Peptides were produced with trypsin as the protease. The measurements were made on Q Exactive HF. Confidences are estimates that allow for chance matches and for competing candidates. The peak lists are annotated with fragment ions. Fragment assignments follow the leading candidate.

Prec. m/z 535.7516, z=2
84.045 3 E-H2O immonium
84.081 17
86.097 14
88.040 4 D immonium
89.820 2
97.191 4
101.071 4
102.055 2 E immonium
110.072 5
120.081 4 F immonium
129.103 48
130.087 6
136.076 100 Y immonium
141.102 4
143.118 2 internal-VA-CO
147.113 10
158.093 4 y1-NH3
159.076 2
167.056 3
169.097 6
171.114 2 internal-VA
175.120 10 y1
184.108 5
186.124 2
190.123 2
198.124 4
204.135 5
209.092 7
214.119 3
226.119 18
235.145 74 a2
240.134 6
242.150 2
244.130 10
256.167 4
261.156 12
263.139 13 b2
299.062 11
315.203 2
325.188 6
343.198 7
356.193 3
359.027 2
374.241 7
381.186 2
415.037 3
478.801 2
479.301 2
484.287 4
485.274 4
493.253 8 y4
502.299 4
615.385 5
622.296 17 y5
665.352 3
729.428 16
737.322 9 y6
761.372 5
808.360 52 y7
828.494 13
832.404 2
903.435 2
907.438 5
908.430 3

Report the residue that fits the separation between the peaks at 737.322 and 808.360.
With a residue mass of 71.037, alanine (A) matches the gap of 71.038.

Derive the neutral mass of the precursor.
1069.489 Da, the result of (m/z minus 1.00728) times 2.

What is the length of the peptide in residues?
9 amino acid residues.

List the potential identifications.
YVADENGFR
Reliability: almost certain, 99%
Close rivals: none found